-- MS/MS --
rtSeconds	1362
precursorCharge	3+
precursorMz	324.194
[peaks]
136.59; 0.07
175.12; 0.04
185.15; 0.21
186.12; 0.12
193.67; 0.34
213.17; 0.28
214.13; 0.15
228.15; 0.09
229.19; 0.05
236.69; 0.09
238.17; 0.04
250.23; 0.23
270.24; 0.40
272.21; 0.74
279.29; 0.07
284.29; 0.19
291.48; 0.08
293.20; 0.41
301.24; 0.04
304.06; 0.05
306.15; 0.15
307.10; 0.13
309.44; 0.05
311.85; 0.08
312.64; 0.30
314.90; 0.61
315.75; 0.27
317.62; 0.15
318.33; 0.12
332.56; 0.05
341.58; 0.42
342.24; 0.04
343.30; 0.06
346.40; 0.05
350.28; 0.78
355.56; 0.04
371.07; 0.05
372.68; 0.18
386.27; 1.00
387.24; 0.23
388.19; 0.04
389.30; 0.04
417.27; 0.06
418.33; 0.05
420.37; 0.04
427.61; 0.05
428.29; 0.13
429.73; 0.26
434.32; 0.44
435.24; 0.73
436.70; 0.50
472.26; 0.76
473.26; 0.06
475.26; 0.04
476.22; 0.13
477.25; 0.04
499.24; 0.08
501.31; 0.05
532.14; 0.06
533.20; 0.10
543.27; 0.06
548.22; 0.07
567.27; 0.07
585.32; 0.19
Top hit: KTLEINPR
Chance of being right: 0.90
Not ruled out: QEKISIPR 0.10
Different peptides fit this precursor.
Modifications: none
Elemental formula: C42H75N13O13
Calculated mass: 969.5607 Da
Bonds covered: 5 of 7
Residues the ladder does not order: K1-L3
Ions assigned, taking the likeliest candidate: 175.12 y1, 193.67 y3^2+, 213.17 b2-17, 236.69 b4^2+, 250.23 y4^2+, 272.21 y2, 284.29 b5-18^2+, 293.20 b5^2+, 314.90 y5^2+, 318.33 prec-18^3+, 343.30 b3, 350.28 b6^2+, 386.27 y3, 387.24 y3 isotope, 472.26 b4, 473.26 b4 isotope, 499.24 y4, 585.32 b5

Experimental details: This one is from Magallana gigas. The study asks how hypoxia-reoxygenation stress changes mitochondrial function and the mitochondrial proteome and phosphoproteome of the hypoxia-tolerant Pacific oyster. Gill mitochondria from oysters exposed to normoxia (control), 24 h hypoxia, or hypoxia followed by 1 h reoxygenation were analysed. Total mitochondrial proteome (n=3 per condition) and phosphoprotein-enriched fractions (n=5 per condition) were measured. Sample conditions: material: gill mitochondria; extract: phosphoprotein-enriched mitochondrial proteins. The digestion used trypsin. The experiment used CID for fragmentation. Fragment masses are of low resolution, good to about 0.5 m/z.